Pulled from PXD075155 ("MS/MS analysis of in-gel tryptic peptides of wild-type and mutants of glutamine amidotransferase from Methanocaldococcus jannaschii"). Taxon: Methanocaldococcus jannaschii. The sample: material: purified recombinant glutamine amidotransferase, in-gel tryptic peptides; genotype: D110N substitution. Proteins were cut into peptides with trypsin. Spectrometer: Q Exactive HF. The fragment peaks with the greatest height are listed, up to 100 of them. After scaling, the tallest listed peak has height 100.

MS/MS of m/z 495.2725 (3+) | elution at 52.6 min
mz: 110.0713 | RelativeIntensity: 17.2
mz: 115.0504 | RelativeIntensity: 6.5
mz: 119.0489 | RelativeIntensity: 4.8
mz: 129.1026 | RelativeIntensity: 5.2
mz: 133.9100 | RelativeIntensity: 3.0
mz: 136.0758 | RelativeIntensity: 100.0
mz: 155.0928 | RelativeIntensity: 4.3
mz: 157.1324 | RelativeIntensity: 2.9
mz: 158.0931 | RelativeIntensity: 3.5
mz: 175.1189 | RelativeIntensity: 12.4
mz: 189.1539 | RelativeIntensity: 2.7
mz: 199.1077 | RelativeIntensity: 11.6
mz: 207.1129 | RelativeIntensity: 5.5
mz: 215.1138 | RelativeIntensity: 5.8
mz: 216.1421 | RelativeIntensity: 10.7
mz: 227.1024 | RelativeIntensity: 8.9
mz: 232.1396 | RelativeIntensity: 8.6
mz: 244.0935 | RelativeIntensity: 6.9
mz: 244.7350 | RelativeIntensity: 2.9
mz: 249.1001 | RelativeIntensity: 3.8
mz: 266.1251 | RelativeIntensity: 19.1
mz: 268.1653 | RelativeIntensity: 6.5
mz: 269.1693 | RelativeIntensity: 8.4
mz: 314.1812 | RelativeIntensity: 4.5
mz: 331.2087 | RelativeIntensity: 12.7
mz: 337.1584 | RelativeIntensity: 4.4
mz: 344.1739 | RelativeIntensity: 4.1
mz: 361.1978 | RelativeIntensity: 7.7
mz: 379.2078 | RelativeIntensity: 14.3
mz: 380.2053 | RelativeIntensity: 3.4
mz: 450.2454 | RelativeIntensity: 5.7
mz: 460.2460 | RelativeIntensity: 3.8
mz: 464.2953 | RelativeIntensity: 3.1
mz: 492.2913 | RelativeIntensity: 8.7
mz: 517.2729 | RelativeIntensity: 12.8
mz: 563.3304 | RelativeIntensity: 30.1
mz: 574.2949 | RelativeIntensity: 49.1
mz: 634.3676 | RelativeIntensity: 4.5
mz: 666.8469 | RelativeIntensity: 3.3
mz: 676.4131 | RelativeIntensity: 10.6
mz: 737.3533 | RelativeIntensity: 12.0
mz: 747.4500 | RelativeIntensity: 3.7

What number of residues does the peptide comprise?
14 amino acid residues.

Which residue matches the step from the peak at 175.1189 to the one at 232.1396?
That is a gap of 57.0207, so it matches glycine (G) (residue mass 57.0215).

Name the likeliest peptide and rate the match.
HQLIALAYGGEVGR
Estimated confidence: almost certain, 99%

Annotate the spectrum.
175.1189 y1 +R, 232.1396 y2 +G, 331.2087 y3 +V, 460.2460 y4 +E, 517.2729 y5 +G, 574.2949 y6 +G, 737.3533 y7 +Y, 266.1251 b2 +HQ, 379.2078 b3 +L, 492.2913 b4 +I, 563.3304 b5 +A, 676.4131 b6 +L, 747.4500 b7 +A, 158.0931 y1-17, 215.1138 y2-17, 314.1812 y3-17, 249.1001 b2-17, 361.1978 b3-18, 464.2953 a4, 115.0504 int. GG, 244.0935 int. GGE, 110.0713 Imm-H, 136.0758 Imm-Y

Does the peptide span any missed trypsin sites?
Zero missed sites.

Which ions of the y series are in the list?
y1, y2, y3, y4, y5, y6 and y7.

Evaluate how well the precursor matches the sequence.
The m/z should be 495.2720 in theory, so the error is +0.9 ppm.

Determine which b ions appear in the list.
b2, b3, b4, b5, b6 and b7.